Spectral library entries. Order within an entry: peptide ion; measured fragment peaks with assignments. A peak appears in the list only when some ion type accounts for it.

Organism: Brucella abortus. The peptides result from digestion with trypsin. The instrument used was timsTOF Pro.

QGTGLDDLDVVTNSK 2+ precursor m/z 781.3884
270.11 4 "b3-NH3"
287.14 8 "b3"
327.13 14 "b4-NH3"
348.19 9 "y3"
432.21 5 "y4-NH3"
440.21 15 "b5-NH3"
449.24 31 "y4"
548.30 16 "y5"
554.26 4 "b6-H2O"
600.81 5 "y11-H2O^2+"
647.37 4 "y6"
670.26 11 "b7-NH3"
680.33 4 "y13-NH3^2+"
688.85 4 "y13^2+"
762.40 9 "y7"
875.47 4 "y8"
898.38 5 "b9-NH3"
990.50 7 "y9"
1105.55 14 "y10"
1275.64 7 "y12"
1561.77 100 "parent"
Est. probability: 0.99

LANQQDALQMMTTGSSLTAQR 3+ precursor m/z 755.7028
475.26 32 "y4"
588.35 40 "y5"
653.29 26 "b6-NH3"
670.31 28 "b6"
675.38 63 "y6"
713.36 12 "a7"
741.35 34 "b7"
762.41 56 "y7"
819.43 100 "y8"
854.43 37 "b8"
920.48 40 "y9"
965.47 22 "b9-NH3"
982.49 71 "b9"
1021.52 33 "y10"
1113.53 14 "b10"
1152.57 19 "y11"
Est. probability: 0.99